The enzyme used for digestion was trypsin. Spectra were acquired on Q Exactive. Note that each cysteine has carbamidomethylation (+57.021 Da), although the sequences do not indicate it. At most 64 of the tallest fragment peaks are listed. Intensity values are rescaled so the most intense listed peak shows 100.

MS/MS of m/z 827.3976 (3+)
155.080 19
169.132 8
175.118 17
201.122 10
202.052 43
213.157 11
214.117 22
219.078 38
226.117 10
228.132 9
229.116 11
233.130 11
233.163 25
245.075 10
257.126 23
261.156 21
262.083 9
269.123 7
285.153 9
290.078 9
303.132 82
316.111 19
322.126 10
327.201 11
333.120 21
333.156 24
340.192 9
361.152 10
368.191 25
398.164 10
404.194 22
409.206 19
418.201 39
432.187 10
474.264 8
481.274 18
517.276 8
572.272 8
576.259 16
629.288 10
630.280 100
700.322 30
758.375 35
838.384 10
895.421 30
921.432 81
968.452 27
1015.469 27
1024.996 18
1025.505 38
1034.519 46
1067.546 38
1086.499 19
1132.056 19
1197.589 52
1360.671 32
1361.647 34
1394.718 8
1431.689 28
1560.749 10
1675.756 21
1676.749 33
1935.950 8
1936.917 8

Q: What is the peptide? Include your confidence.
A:
1. AM(ox)GGVLFIDEAYYLYKPDNER (firm)

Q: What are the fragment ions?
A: y1 (175.118) | y3 (418.201) | y5 (630.280) | y6 (758.375) | y7 (921.432) | y8 (1034.519) | y9 (1197.589) | y10 (1360.671) | y11 (1431.689) | y12 (1560.749) | y13 (1675.756) | y13 2+ (838.384) | y15 2+ (968.452) | y16 2+ (1024.996) | b2 (219.078) | b4 (333.120) | b5 (432.187) | b2-CH4SO (155.080) | b4-CH4SO (269.123) | b5-CH4SO (368.191) | b6-CH4SO (481.274) | a5 (404.194) | int(ID-CO) (201.122) | int(VL) (213.157) | int(GGV) (214.117) | int(ID) (229.116) | int(LF-CO) (233.163) | int(DE) (245.075) | int(LF) (261.156) | int(M(ox)GG) (262.083) | int(DEA) (316.111) | int(GGVL) (327.201) | int(M(ox)GGV) (361.152) | y16 2+ 13C (1025.505) | y13 13C (1676.749)

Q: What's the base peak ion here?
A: That's y5 at m/z 630.280, in other words the last 5 residues (PDNER), charge 1+.

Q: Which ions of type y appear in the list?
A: y1, y3, y5, y6, y7, y8, y9, y10, y11, y12, y13, y15 and y16.

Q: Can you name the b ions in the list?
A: b2, b4 and b5.